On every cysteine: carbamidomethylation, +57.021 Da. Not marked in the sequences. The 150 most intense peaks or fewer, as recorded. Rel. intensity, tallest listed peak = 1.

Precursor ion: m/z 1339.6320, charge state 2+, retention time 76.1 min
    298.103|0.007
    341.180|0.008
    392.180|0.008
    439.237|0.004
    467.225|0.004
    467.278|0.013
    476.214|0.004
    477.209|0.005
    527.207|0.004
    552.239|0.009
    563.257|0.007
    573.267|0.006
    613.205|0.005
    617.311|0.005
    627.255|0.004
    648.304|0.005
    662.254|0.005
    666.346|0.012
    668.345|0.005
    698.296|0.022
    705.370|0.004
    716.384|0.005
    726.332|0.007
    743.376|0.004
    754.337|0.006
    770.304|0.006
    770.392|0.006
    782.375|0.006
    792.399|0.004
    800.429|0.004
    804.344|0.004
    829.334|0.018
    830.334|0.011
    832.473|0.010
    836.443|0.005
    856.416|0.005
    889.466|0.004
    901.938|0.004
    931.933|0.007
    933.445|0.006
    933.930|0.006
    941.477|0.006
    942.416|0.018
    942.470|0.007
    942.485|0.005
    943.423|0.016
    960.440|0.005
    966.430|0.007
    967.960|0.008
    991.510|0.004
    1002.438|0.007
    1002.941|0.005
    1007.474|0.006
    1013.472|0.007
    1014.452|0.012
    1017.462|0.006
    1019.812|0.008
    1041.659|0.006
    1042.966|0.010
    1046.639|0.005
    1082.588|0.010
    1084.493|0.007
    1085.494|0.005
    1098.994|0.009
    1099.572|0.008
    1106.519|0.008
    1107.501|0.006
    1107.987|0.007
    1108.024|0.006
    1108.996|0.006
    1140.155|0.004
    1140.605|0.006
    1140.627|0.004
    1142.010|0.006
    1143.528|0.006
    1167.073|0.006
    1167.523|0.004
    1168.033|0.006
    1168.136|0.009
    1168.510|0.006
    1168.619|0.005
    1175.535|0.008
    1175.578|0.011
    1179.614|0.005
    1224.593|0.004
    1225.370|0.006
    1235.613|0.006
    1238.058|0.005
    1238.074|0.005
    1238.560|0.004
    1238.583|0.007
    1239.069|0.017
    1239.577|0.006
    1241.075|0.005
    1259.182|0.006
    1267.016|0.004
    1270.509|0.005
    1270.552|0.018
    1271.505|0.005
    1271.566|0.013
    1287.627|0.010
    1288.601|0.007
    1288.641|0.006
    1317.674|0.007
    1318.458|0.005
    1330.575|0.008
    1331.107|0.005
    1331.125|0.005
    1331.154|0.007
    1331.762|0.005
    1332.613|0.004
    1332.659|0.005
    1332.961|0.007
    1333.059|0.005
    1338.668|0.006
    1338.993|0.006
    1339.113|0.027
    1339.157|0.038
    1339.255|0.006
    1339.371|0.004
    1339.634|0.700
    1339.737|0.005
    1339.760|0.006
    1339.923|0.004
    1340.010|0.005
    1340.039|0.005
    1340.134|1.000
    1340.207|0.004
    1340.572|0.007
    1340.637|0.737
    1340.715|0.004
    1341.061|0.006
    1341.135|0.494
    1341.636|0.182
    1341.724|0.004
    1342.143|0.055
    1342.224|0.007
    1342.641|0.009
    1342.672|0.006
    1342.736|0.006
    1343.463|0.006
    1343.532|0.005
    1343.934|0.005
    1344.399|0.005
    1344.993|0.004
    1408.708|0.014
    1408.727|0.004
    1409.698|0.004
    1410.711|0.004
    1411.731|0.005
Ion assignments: [(392.180, "internal EYV"), (467.225, "b4"), (476.214, "internal QFAE"), (627.255, "b5"), (666.346, "y6"), (698.296, "b6"), (829.334, "b7"), (830.334, "b7 isotope"), (933.445, "b18 2+"), (941.477, "y8"), (942.416, "b8"), (942.485, "y8 isotope"), (943.423, "b8 isotope"), (1013.472, "b9"), (1084.493, "b10"), (1085.494, "b10 isotope"), (1106.519, "y21 2+"), (1238.074, "b23 2+"), (1238.583, "b23 2+ isotope"), (1270.552, "b12"), (1331.125, "parent-NH3 2+"), (1339.634, "parent 2+"), (1408.708, "y13")]
Likeliest peptide: LSEHCAMLAAGEPGDVVQFAEYVGK
Posterior probability: 99%
PTMs: only the fixed ones; Elemental formula: C117H180N30O38S2; Monoisotopic mass: 2677.2516 Da; Precursor mass error: -0.8 ppm; Share of listed intensity explained: 22%; Bond coverage: 12 of 24

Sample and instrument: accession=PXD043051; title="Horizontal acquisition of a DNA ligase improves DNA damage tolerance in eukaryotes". This sample is of Adineta vaga origin. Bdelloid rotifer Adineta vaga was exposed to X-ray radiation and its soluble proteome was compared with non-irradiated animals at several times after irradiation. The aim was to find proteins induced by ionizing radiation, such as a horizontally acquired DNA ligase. Soluble protein extraction by Dounce lysis, dialysis, FASP tryptic digestion, nanoUHPLC (C18 25 cm) on timsTOF Pro (Bruker) nanoLC-MS/MS. Conditions of this sample: material: whole animal soluble protein extract. Digested with trypsin. Recorded on timsTOF Pro.